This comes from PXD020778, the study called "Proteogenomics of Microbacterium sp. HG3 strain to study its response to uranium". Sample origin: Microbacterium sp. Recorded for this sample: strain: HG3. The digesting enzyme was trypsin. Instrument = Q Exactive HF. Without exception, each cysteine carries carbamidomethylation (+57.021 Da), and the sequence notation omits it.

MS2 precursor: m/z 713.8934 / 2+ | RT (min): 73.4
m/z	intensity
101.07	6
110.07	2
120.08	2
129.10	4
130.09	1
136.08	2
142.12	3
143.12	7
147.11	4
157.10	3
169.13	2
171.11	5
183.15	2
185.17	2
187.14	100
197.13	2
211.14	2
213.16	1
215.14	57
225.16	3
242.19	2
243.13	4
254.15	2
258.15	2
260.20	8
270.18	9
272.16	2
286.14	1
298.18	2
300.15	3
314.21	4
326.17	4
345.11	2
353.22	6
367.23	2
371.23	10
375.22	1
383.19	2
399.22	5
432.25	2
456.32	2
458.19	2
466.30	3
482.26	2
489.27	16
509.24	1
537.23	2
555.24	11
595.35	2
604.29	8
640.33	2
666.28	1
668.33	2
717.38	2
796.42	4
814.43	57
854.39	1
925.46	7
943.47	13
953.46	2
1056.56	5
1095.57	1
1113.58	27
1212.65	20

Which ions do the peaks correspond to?
y1-18 = 129.10, y1-17 = 130.09, GL-28 internal = 143.12, y1 = 147.11, VG internal = 157.10, GL internal = 171.11, PL-28 internal = 183.15, IV-28 internal = 185.17, a2 = 187.14, b2-18 = 197.13, PL internal = 211.14, IV internal = 213.16, b2 = 215.14, y2-18 = 242.19, LE internal = 243.13, y2 = 260.20, IVG internal = 270.18, LDG internal = 286.14, GLE internal = 300.15, b3 = 314.21, PLD internal = 326.17, DGGD internal = 345.11, b4-18 = 353.22, b4 = 371.23, y3 = 375.22, PLDG internal = 383.19, VGLE internal = 399.22, y4 = 432.25, b5-18 = 466.30, y5 = 489.27, PLDGGD internal = 555.24, b6-18 = 595.35, y6 = 604.29, y7 = 717.38, y8-18 = 796.42, y8 = 814.43, y9-18 = 925.46, y9 = 943.47, y10 = 1056.56, y11-18 = 1095.57, y11 = 1113.58, y12 = 1212.65

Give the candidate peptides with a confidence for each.
TIVGLEPLDGGDLK (confidence 99%)

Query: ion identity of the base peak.
The peak at m/z 187.14 is assigned to a2, which represents the first 2 residues (TI), charge 1+, minus CO.